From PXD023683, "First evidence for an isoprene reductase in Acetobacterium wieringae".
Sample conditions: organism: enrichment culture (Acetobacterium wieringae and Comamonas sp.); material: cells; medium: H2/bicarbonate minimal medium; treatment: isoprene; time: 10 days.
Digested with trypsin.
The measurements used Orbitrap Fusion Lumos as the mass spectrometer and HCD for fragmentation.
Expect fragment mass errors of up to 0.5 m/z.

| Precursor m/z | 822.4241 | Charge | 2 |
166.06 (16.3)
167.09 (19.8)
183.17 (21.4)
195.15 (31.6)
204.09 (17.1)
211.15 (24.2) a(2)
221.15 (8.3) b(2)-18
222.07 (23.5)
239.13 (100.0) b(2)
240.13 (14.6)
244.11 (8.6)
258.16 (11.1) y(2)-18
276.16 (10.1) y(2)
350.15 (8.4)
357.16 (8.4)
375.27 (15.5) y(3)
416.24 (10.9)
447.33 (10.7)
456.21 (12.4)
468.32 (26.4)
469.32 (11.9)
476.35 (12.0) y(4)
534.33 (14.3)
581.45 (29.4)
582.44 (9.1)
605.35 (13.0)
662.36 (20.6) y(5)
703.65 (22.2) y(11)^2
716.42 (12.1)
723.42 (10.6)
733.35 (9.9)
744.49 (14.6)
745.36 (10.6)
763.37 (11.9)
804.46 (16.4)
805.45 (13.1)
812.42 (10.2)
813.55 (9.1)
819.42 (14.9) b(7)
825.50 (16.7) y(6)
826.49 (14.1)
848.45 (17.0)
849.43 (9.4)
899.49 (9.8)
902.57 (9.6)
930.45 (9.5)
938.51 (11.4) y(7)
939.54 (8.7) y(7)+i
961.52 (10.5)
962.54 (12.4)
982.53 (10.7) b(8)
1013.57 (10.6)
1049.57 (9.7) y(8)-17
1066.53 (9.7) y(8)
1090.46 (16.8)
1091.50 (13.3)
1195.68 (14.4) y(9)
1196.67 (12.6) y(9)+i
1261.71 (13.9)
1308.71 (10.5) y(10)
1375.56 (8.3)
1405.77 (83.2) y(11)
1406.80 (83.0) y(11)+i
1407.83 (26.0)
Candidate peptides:
  THPLEQIYWTVEK [almost certain, 99%]
Formula: C77H114N18O22
Share of listed intensity explained: 46%
Backbone bonds with an ion: 10 of 12
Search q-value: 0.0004
Order not shown by the fragments: T1-H2, E12-K13